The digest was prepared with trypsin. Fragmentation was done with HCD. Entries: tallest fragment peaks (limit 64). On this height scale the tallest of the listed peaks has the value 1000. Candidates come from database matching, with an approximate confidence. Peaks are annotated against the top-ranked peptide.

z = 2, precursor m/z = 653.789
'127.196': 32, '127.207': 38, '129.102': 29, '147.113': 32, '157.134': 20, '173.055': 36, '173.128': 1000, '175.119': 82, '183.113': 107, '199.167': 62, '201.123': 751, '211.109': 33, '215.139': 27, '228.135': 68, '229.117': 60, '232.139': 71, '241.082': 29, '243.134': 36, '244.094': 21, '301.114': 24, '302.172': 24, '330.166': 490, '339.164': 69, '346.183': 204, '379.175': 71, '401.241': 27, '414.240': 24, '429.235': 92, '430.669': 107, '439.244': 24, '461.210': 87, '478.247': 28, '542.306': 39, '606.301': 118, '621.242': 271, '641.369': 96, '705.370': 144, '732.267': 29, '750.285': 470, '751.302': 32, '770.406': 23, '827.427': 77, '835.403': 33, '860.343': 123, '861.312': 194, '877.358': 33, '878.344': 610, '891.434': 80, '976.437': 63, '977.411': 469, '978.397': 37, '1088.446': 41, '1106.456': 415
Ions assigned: 175.119 = y1, 346.183 = y3, 461.210 = y4, 621.242 = y5, 750.285 = y6, 878.344 = y7, 977.411 = y8, 1106.456 = y9, 201.123 = b2, 330.166 = b3, 429.235 = b4, 732.267 = y6-H2O, 861.312 = y7-NH3, 430.669 = y7-H2O^2+, 1088.446 = y9-H2O, 183.113 = b2-H2O, 173.128 = a2, 302.172 = a3, 401.241 = a4, 173.055 = int. DG, 211.109 = int. EV-H2O, 215.139 = int. LE-CO, 228.135 = int. VQ, 229.117 = int. EV, 243.134 = int. LE
Proposed sequence: SLEVQEC[+57.0215]DGNR
Confidence: very high
Modifications: carbamidomethylation on C7 | Molecular formula: C50H83N17O22S | Matched intensity: 80% | Backbone bonds with an ion: 8 of 10 | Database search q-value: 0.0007 | Neutral mass: 1305.563 Da